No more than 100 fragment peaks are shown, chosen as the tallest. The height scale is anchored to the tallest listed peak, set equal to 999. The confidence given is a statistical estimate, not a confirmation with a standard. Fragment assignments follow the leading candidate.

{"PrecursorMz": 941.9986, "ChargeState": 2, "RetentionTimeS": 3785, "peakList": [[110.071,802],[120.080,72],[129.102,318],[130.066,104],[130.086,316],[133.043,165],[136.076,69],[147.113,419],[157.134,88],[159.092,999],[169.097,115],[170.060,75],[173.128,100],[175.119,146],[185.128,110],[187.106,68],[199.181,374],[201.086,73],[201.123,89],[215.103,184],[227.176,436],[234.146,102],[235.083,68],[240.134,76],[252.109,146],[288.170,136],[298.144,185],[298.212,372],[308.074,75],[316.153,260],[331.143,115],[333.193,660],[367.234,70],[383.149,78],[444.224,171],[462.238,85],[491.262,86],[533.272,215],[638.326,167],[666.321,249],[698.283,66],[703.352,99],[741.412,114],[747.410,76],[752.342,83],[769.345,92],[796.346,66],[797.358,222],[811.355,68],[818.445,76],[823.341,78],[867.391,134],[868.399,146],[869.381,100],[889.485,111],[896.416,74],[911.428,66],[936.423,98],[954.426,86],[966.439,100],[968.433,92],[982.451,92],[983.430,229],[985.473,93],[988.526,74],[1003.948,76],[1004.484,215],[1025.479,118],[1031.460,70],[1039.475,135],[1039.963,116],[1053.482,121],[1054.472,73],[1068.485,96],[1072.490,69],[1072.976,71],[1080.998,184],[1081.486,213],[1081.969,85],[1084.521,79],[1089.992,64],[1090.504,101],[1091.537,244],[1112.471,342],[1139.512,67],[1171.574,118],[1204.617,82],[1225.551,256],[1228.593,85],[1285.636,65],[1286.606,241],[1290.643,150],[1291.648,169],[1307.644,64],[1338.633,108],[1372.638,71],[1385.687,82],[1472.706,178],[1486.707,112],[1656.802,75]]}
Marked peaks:
y1: 147.113
y2: 234.146
y4: 491.262
y6: 741.412
y8: 985.473
y10: 1171.574
y11: 1286.606
y12: 1385.687
y13: 1472.706
y15: 1656.802
b2: 227.176
b3: 298.212
y1-H2O: 129.102
y1-NH3: 130.086
y8-NH3: 968.433
a2: 199.181
immonium H: 110.071
immonium W: 159.092
Best match: LIALSVDSVEDHLAWSK (0.99)
Formula: C85H135N21O27
Intensity explained: 34%
Bonds covered: 11 of 16
Protein: Peroxiredoxin-6 (PRDX6, A0A5F9DUR5)
Protein positions: 68-84
Precursor neutral mass: 1881.983 Da
Probably co-isolated: VDTVNHMADELINSGHSDAATIAEWK (3+), giving b2 215.103, b3 316.153, y2 333.193, y3 462.238, y4 533.272, b6 666.321, b7 797.358, y7 818.445, b8 868.399, b9 983.430, y10 1091.537, b10 1112.471, b11 1225.551, y11 1228.593, b12 1338.633

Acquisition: The material is from Oryctolagus cuniculus. Recorded for this sample: material: brain-derived extracellular vesicles. Proteolysis: trypsin. Instrument = Orbitrap Exploris 240.